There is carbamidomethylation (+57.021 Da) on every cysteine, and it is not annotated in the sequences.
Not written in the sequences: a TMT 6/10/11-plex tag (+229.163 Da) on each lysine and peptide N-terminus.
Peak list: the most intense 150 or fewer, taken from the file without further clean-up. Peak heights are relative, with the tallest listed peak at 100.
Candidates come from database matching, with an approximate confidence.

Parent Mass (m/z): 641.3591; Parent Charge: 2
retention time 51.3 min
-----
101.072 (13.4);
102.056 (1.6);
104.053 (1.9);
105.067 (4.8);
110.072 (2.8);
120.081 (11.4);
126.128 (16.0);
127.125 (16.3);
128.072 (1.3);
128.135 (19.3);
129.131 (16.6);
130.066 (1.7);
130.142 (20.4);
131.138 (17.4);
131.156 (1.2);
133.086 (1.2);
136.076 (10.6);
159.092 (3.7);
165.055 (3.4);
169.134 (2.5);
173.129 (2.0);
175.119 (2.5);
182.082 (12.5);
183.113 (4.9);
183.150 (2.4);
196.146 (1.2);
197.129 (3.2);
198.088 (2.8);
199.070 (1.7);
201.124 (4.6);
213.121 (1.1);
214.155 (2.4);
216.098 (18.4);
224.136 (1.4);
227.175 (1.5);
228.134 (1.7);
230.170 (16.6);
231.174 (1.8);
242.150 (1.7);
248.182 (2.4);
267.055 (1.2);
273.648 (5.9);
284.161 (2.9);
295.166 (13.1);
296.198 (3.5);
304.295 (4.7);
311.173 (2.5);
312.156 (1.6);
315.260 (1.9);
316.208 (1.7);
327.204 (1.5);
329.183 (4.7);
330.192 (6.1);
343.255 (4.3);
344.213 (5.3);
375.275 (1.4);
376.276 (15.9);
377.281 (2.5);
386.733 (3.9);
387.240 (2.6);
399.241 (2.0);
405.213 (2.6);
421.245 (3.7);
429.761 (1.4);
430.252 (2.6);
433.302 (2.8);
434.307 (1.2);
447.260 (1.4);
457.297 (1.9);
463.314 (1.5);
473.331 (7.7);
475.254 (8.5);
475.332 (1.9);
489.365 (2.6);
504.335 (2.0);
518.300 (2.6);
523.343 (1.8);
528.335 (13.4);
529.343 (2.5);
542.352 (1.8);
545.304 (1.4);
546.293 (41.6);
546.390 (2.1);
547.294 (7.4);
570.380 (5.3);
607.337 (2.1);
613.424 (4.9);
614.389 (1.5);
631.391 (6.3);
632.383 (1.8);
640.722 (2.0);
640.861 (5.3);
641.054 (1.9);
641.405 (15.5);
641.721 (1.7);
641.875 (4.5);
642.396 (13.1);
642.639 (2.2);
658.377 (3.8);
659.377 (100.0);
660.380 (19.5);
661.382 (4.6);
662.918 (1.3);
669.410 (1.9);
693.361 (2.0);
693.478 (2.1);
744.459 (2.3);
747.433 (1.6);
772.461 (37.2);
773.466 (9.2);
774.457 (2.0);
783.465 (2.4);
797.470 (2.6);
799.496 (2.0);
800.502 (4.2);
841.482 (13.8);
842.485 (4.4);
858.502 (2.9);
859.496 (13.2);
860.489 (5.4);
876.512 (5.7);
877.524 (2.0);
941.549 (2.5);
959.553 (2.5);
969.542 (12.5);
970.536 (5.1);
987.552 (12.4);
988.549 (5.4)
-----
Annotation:
- y1, 182.082
- y2, 295.166
- b1, 344.213
- b2, 475.254
- b3, 546.293
- b4, 659.377
- b5, 772.461
- b6, 859.496
- b7, 987.552
- y3-H2O, 405.213
- b6-H2O, 841.482
- b7-H2O, 969.542
- a2, 447.260
- a3, 518.300
- a7, 959.553
- internal LS-CO, 173.129
- internal LS-H2O, 183.113
- internal SQ-H2O, 198.088
- internal LS, 201.124
- internal QL-CO, 214.155
- internal SQ, 216.098
- internal LL, 227.175
- internal QL, 242.150
- internal LSQ-H2O, 311.173
- internal LSQ, 329.183
- imm(Q), 101.072
- imm(M), 104.053
- imm(Y), 136.076
- cleaved tag, 230.170
- tag reporter, 126.128
- tag reporter, 127.125
- tag reporter, 128.135
- tag reporter, 129.131
- tag reporter, 130.142
- tag reporter, 131.138
- cleaved tag M+1, 231.174
- b3 M+1, 547.294
- b4 M+1, 660.380
- b4 M+2, 661.382
- b5 M+1, 773.466
- b6-H2O M+1, 842.485
- b7 M+1, 988.549
Rank 1: NMALLSQLY, probability 99%
Modifications: only the fixed ones | Elemental formula: C55[13C]4H97N12[15N]O16S | Precursor mass error: +2.7 ppm | Taxon: Rattus norvegicus | Peptide ends: one end was not made by the enzyme

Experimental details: Taxonomy: Rattus norvegicus. Experimental condition: material: adenohypophysis; multiplexed conditions: negative control and GnRH (gonadorelin) treated. Proteolytic enzyme: trypsin. Note that the data were acquired on Q Exactive HF with HCD fragmentation.